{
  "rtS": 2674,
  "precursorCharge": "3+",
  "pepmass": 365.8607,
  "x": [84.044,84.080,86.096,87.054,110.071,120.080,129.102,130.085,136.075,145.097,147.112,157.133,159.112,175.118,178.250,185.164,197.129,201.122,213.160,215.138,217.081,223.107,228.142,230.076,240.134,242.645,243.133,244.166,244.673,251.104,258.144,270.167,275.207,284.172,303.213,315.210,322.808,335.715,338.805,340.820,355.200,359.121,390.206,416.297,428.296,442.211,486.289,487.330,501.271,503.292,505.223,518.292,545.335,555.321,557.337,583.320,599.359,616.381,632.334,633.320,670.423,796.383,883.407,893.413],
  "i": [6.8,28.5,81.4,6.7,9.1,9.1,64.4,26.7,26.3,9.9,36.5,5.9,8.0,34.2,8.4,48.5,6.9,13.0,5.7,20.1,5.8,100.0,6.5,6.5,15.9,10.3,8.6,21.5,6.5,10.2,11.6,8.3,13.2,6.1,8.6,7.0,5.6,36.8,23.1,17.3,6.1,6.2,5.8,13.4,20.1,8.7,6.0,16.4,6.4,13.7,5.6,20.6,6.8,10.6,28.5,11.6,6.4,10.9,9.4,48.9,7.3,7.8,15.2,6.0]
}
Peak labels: 147.112 is y1; 275.207 is y2; 518.292 is y4; 633.320 is y5; 796.383 is y6; 883.407 is y7; 442.211 is y7++; 213.160 is b2; 129.102 is y1-H2O; 130.085 is y1-NH3; 501.271 is y4-NH3; 185.164 is a2; 359.121 is int(DNE); 84.044 is imm. E-H2O; 84.080 is imm. K-NH3; 86.096 is imm. L/I; 87.054 is imm. N; 136.075 is imm. Y
Peptide call: LVSYDNEKK [0.99]
Mods: none; Matched intensity: 42%; Backbone bonds with an ion: 6 of 8; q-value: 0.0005; Measured neutral mass: 1094.560 Da; Residues whose order the peaks leave open: L1-V2, N6-E7

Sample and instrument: Sample conditions: organism: Saccharomyces cerevisiae. The peptides result from digestion with trypsin. Frag. method: HCD.